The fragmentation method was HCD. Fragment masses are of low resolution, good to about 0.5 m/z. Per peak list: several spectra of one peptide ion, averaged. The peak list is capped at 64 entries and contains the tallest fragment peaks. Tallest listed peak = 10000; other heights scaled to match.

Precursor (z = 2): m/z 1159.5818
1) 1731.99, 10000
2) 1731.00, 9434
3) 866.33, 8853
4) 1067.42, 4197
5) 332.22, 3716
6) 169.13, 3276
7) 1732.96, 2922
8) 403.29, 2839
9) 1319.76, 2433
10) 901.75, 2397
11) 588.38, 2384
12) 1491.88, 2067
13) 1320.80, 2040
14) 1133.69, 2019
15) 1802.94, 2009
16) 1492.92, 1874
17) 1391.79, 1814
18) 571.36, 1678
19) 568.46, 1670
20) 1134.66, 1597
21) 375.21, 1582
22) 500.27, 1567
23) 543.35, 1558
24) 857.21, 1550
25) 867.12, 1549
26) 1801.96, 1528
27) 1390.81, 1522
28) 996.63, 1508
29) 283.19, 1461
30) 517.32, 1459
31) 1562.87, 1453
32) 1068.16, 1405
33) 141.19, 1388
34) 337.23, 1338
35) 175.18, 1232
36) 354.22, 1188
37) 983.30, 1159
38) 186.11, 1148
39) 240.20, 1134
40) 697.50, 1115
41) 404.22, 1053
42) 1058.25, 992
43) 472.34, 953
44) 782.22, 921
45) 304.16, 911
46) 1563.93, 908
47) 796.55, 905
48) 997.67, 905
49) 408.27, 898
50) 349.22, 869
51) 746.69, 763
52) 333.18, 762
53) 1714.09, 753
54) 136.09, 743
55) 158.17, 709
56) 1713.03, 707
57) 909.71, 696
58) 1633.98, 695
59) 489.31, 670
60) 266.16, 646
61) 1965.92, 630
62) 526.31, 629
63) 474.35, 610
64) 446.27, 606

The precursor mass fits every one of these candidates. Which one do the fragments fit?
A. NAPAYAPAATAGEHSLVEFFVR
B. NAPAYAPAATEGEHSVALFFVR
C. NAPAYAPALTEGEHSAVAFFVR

The answer is NAPAYAPAATAGEHSLVEFFVR, option A. The b and y ion matches total 25 for A, 19 for B and 16 for C.

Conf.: near certain, 99%
Peaks accounted for:
- 136.09: imm(Y)
- 169.13: b2-17
- 175.18: y1
- 186.11: b2
- 266.16: b3-17
- 283.19: b3
- 337.23: b4-17
- 354.22: b4
- 403.29: y3-18
- 404.22: y3-18 isotope
- 489.31: a5
- 500.27: b5-17
- 517.32: b5
- 568.46: y4
- 571.36: b6-17
- 588.38: b6
- 697.50: y5
- 746.69: y13^2+
- 782.22: y14^2+
- 796.55: y6
- 857.21: y16-18^2+
- 866.33: y16^2+
- 901.75: y17^2+
- 909.71: y7
- 983.30: y18^2+
- 996.63: y8
- 997.67: y8 isotope
- 1058.25: y20-18^2+
- 1067.42: y20^2+
- 1133.69: y9
- 1134.66: y9 isotope
- 1319.76: y11
- 1320.80: y11 isotope
- 1390.81: y12
- 1391.79: b15-18
- 1491.88: y13
- 1492.92: y13 isotope
- 1562.87: y14
- 1563.93: y14 isotope
- 1633.98: y15
- 1713.03: y16-18
- 1714.09: y16-18 isotope
- 1731.00: y16
- 1731.99: y16 isotope
- 1801.96: y17
- 1802.94: y17 isotope